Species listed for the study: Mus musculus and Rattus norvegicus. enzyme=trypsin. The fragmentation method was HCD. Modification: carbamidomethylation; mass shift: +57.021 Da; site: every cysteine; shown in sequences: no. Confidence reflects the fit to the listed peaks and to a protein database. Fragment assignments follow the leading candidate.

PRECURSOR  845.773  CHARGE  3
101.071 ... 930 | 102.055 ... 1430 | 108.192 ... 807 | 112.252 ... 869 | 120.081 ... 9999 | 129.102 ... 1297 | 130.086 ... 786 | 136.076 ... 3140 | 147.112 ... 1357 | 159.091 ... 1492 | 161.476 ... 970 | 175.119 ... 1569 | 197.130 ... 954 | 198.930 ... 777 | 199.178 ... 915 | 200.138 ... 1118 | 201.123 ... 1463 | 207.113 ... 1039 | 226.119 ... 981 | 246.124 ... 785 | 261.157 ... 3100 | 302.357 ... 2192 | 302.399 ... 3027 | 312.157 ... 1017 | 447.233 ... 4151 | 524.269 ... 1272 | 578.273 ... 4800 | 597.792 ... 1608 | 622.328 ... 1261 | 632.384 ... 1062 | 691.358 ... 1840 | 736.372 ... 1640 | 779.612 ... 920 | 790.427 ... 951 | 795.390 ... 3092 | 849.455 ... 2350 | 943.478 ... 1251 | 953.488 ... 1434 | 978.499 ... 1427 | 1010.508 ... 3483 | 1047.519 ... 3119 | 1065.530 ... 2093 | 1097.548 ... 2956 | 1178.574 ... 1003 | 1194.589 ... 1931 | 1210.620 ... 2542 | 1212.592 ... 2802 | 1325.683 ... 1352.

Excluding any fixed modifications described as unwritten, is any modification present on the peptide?
The answer is no.

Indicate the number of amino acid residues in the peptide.
It has 22 residues.

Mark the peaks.
147.11: y1, 261.16: y2, 447.23: y3, 578.27: y4, 691.36: y5, 790.43: y6, 953.49: y7, 1010.51: y8, 1097.55: y9, 1210.62: y10, 622.33: b6, 736.37: b7, 849.46: b8, 978.50: b9, 1065.53: b10, 1212.59: b11, 1325.68: b12, 129.10: y1-H2O, 130.09: y1-NH3, 1047.52: b10-H2O, 524.27: b10-H2O++, 1194.59: b11-H2O, 597.79: b11-H2O++, 201.12: int. LS, 102.06: imm(E), 120.08: imm(F), 136.08: imm(Y), 159.09: imm(W)

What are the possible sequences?
GNTHIVNIESFILSGYVIMWNK [99%]

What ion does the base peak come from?
The peak at m/z 120.081 is assigned to imm(F), which represents the immonium ion of phenylalanine.